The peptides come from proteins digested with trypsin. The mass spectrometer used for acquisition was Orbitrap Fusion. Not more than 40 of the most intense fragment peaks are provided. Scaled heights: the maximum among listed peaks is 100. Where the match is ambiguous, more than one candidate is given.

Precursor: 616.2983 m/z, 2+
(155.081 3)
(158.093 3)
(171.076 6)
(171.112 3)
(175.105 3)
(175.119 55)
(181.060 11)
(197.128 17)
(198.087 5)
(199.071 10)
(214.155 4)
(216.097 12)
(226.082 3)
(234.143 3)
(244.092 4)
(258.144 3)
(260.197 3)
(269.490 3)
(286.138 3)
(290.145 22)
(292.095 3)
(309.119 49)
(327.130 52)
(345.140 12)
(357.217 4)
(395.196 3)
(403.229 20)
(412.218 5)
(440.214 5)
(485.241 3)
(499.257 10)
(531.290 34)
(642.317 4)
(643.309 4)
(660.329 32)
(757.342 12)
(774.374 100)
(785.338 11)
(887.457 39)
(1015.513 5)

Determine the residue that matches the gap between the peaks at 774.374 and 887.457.
The difference is 113.083, which corresponds to leucine or isoleucine (L/I), residue mass 113.084.

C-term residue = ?
R, arginine.

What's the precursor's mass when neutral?
1230.582 Da [(m/z − 1.00728) × 2].

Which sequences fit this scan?
ESQINEQIDR
Certainty: 99%

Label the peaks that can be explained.
175.119 [y1], 290.145 [y2], 403.229 [y3], 531.290 [y4], 660.329 [y5], 774.374 [y6], 887.457 [y7], 1015.513 [y8], 345.140 [b3], 158.093 [y1-NH3], 642.317 [y5-H2O], 643.309 [y5-NH3], 757.342 [y6-NH3], 499.257 [y8-H2O++], 199.071 [b2-H2O], 327.130 [b3-H2O], 440.214 [b4-H2O], 198.087 [int. SQ-H2O], 216.097 [int. SQ], 226.082 [int. NE-H2O], 244.092 [int. NE]

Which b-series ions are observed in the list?
b3.